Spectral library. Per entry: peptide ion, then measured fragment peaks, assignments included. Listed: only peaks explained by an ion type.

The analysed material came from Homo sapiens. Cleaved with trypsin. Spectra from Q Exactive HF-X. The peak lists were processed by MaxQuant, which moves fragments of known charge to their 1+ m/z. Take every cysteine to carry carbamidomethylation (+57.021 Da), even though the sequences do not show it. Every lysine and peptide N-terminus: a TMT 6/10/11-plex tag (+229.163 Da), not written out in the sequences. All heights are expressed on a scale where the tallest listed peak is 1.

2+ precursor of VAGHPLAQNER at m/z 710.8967
{110.07, 0.035} immonium H
{112.09, 0.015} immonium R-NH3
{158.09, 0.018} y1-NH3
{175.12, 0.141} y1
{195.09, 0.016} int. GH
{200.10, 0.013} int. AQ
{211.14, 0.021} int. PL
{230.17, 0.269} cleaved tag
{266.13, 0.024} int. AGH
{282.18, 0.020} int. PLA
{287.14, 0.011} y2-NH3
{301.24, 0.117} a1
{304.16, 0.020} y2
{329.24, 0.147} b1
{346.21, 0.019} b5++
{372.28, 0.019} a2
{400.28, 0.081} b2
{401.18, 0.028} y3-NH3
{402.75, 0.042} b6++
{410.24, 0.025} int. PLAQ
{418.20, 0.013} y3
{457.30, 0.141} b3
{502.30, 0.023} b8++
{529.24, 0.015} y4-NH3
{546.26, 0.019} y4
{559.32, 0.013} b9++
{566.36, 0.123} a4
{594.36, 0.203} b4
{600.28, 0.013} y5-NH3
{617.30, 0.028} y5
{653.33, 0.018} int. PLAQNE
{730.38, 0.021} y6
{776.50, 0.056} a6
{804.49, 0.029} b6
{810.41, 0.039} y7-NH3
{827.44, 0.249} y7
{875.53, 0.072} b7
{964.50, 0.051} y8
{1021.52, 0.097} y9
{1075.53, 0.013} y10-NH3
{1092.56, 0.205} y10
{1420.79, 1.000} prec
Confidence: 99%

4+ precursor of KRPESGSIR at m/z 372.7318
{112.09, 0.065} immonium R-NH3
{158.09, 0.077} y1-NH3
{175.12, 0.355} y1
{230.17, 0.293} cleaved tag
{288.20, 0.063} y2
{375.24, 0.053} y3
{432.26, 0.130} y4
{519.29, 0.165} y5
{587.43, 0.052} b1
{648.33, 0.037} y6
{726.50, 0.375} b2-NH3
{745.38, 0.077} y7
{952.60, 0.062} b4-NH3
{1113.68, 0.036} b6
{1172.72, 0.223} a7
{1200.71, 0.157} b7
{1487.91, 1.000} prec
Confidence: 99%

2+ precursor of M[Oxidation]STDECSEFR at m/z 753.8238
{102.05, 0.094} immonium E
{112.09, 0.085} immonium R-NH3
{120.08, 0.266} immonium F
{133.04, 0.099} immonium C(cam)
{158.09, 0.218} y1-NH3
{175.12, 0.686} y1
{230.17, 0.558} cleaved tag
{305.16, 0.246} y2-NH3
{322.19, 1.000} y2
{400.24, 0.060} b2-CH4SO
{451.23, 0.052} y3
{501.29, 0.053} b3-CH4SO
{538.26, 0.059} y4
{616.31, 0.626} b4-CH4SO
{680.31, 0.068} b4
{698.29, 0.227} y5
{745.36, 0.232} b5-CH4SO
{827.34, 0.641} y6
{905.39, 0.129} b6-CH4SO
{942.36, 0.187} y7
{992.42, 0.118} b7-CH4SO
{1043.41, 0.287} y8
{1121.46, 0.374} b8-CH4SO
{1130.44, 0.363} y9
{1185.45, 0.055} b8
Confidence: 99%